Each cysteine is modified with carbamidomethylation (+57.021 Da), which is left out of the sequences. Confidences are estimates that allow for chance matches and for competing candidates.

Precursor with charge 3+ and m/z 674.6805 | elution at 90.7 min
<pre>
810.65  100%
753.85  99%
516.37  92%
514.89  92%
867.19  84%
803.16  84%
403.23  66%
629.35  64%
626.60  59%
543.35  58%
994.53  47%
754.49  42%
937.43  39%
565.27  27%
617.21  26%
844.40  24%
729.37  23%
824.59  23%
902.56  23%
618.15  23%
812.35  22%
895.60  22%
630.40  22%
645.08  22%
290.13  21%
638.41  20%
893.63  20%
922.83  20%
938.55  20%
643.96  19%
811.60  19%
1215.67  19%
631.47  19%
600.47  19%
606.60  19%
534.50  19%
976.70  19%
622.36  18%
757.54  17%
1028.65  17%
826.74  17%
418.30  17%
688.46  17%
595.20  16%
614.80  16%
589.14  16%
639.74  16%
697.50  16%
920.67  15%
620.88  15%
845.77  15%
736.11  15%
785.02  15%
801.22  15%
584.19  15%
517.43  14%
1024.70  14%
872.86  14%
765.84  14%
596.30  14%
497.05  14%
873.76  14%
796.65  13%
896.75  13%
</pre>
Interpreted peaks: b(16)++ (810.65), b(15)++ (753.85), y(4) (516.37), y(9)++ (514.89), y(16)++ or b(17)++ (867.19), y(15)++ (803.16), y(3) (403.23), y(5) (629.35), y(10)++ (543.35), b(10) (994.53), b(9) (937.43), b(5) (565.27), y(7) (844.40), y(14)++ (729.37), y(17)++ (902.56), y(5) isotope (630.40), y(2) or b(3) (290.13), b(9) isotope (938.55), b(6) (622.36), y(6) (757.54), y(9) (1028.65), b(4) (418.30), b(14)-H2O++ (688.46), b(14)++ (697.50), y(4) isotope (517.43)
Proposed sequence: AFAQFGSDLGPSSQLILDR
Estimated confidence: 99%
Modifications: none | Molecular formula: C90H140N24O29 | Error: -1.1 ppm | Bond coverage: 11 of 18

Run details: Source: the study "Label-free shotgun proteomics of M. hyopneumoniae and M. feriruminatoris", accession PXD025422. Species listed for the study: Mesomycoplasma hyopneumoniae 232 and Mycoplasma feriruminatoris. Sample details: strain: 232; material: cells; medium: Hayflick medium without glucose with 0.5% sodium pyruvate; time: 48 h growth. The digestion used trypsin. Precursors were fragmented using CID; instrument: LTQ Orbitrap Velos. Expect fragment mass errors of up to 0.5 m/z.